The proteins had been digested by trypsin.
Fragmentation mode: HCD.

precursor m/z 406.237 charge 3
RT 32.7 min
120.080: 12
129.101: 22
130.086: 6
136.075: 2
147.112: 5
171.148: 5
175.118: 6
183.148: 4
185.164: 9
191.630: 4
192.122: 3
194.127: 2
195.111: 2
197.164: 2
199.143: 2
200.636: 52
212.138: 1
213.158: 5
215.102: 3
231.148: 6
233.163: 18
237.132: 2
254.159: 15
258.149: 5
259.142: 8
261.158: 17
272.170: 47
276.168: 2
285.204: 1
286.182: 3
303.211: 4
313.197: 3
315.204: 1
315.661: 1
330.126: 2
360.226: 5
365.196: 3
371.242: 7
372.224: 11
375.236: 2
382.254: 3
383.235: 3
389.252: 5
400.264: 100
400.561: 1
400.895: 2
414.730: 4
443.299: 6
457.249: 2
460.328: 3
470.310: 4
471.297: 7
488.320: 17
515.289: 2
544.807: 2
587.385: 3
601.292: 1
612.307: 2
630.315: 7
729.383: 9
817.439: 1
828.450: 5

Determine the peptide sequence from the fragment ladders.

Precursor m/z 406.237 at 3+ works out to 1215.689 Da neutral mass.

The y-ion series, read from the C-terminus, with a start of 19.018 (water plus a proton):
y1 147.112: +128.094 = K
y2 303.211: +156.099 = R
y3 400.264: +97.053 = P
y4 515.289: +115.025 = D
y5 630.315: +115.026 = D
y6 729.383: +99.068 = V
y7 828.450: +99.067 = V
Last y ion to MH+: 388.25 = an unassigned stretch

b ladder, starting at 1.007 for a proton, read from the N-terminus:
b2 276.168: +275.161 = a gap, perhaps F + K
b3 389.252: +113.084 = L/I
b4 488.320: +99.068 = V
b5 587.385: +99.065 = V
b7 817.439: +230.054 = perhaps D + D
The whole peptide (MH+ - H2O) lies 381.25 above the last b ion, matching an unassigned stretch

Together the steps give [275.161 Da]LVVDDPRK, with each open stretch written as its mass. Mass does not tell L from I, so L stands for either.

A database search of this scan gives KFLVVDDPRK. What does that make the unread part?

KF accounts for the 275.161 gap (calc. 275.163).
Calculated mass 1215.698 Da; observed 1215.689 Da.

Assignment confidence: 99%
Peak identities: 120.080 is imm. F | 129.101 is y_1-18 | 130.086 is y_1-17 | 147.112 is y_1 | 171.148 is int(VV-28) | 185.164 is int(LV-28) | 192.122 is y_3-17^2 | 199.143 is int(VV) | 200.636 is y_3^2 | 213.158 is int(LV) | 215.102 is int(VD) | 233.163 is int(FL-28) | 254.159 is int(PR) | 258.149 is y_4^2 | 259.142 is b_2-17 | 261.158 is int(FL) | 276.168 is b_2 | 286.182 is y_2-17 | 303.211 is y_2 | 315.661 is y_5^2 | 330.126 is int(VDD) | 360.226 is int(FLV) | 365.196 is y_6^2 | 371.242 is b_3-18 | 372.224 is b_3-17 | 382.254 is y_3-18 | 383.235 is y_3-17 | 389.252 is b_3 | 400.264 is y_3 | 400.561 is parent-17^3 | 400.895 is parent-17^3 iso1 | 414.730 is y_7^2 | 460.328 is a_4 | 470.310 is b_4-18 | 471.297 is b_4-17 | 488.320 is b_4 | 515.289 is y_4 | 544.807 is y_9^2 | 587.385 is b_5 | 612.307 is y_5-18 | 630.315 is y_5 | 729.383 is y_6 | 817.439 is b_7 | 828.450 is y_7